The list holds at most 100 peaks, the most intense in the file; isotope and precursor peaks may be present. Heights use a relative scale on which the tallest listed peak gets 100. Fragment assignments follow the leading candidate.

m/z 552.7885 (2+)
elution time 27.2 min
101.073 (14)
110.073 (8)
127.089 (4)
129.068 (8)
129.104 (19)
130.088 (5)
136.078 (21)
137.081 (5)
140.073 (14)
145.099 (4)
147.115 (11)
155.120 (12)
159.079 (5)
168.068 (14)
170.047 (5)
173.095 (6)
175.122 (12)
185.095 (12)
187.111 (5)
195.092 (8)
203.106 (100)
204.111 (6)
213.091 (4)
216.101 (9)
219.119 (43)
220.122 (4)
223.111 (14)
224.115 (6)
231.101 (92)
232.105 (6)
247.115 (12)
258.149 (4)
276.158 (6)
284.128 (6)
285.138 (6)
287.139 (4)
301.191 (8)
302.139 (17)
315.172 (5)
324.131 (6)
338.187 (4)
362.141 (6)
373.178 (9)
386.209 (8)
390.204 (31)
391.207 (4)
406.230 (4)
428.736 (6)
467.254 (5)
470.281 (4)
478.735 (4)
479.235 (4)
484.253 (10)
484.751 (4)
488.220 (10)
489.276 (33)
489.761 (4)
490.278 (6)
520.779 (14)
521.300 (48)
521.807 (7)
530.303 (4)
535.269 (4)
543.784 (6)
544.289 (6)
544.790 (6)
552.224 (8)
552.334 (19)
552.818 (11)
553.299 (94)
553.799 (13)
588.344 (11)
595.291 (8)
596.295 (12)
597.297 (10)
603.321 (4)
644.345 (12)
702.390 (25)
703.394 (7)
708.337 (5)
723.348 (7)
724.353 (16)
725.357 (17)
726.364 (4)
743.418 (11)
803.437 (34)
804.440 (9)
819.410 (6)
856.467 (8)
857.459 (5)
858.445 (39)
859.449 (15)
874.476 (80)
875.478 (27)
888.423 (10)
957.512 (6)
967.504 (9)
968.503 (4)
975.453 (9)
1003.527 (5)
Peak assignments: {"147.115": "y1 +K", "276.158": "y2 +E", "390.204": "y3 +N", "489.276": "y4 +V", "588.344": "y5 +V", "702.390": "y6 +N", "803.437": "y7 +T", "874.476": "y8 +A", "1003.527": "y9 +E", "231.101": "b2 +TE", "302.139": "b3 +A", "129.104": "y1-H2O", "130.088": "y1-NH3", "258.149": "y2-H2O", "373.178": "y3-NH3", "856.467": "y8-H2O", "428.736": "y8-H2O++", "213.091": "b2-H2O", "284.128": "b3-H2O", "203.106": "a2", "543.784": "precursor-H2O++", "145.099": "int AT-CO", "173.095": "int AT", "216.101": "int TN", "287.139": "int ATN", "315.172": "int TNV", "386.209": "int ATNV", "204.111": "a2 isotope", "232.105": "b2 isotope", "391.207": "y3 isotope", "490.278": "y4 isotope", "544.289": "precursor-H2O++ isotope", "544.790": "precursor-H2O++ 2nd isotope", "703.394": "y6 isotope", "804.440": "y7 isotope", "875.478": "y8 isotope"}
Best match: TEATNVVNEK
Posterior probability: 99%
Lower-ranked matches: none
Theoretical neutral mass: 1103.5459 Da; Error: +15.0 ppm; Residues the ladder does not order: none
Probably co-isolated: M[Oxidation]VDVNTQGPK, charge 2, m/z 552.78; its peaks: b2 247.115, y3 301.191, b3 362.141, y5 530.303, y6 644.345, y7 743.418, y8 858.445, y9 957.512

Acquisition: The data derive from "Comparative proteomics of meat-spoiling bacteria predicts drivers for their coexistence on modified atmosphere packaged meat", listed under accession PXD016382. Experimental condition: material: bacterial cells; medium: meat simulation medium; time: exponential growth phase. The proteins were cleaved with trypsin. MS2 spectra: HCD, acquired on Q Exactive HF-X.